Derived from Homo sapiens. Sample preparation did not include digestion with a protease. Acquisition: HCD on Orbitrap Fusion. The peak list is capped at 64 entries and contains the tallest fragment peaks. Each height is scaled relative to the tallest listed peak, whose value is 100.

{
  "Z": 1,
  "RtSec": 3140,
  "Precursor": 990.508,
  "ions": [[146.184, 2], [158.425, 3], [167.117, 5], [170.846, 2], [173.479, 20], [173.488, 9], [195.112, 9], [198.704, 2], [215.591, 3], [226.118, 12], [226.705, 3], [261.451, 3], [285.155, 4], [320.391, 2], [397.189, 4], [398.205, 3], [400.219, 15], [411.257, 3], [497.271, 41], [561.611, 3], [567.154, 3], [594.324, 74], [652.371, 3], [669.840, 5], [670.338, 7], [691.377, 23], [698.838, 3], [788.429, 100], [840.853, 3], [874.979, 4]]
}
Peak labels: y4 = 400.22; y5 +P = 497.27; y6 +P = 594.32; y7 +P = 691.38; y8 +P = 788.43; b4 = 397.19; y3-H2O = 285.16; b7-H2O = 670.34; internal-PP-CO = 167.12; internal-PP = 195.11; internal-PQ = 226.12
Match: AMPPPPPQGV (99%)
Modified residues: none
Formula: C45H71N11O12S
Backbone bonds with an ion: 5 of 9
Taxon: Homo sapiens
Measured neutral mass: 989.501 Da
Order not shown by the fragments: A1-M2, P7-V10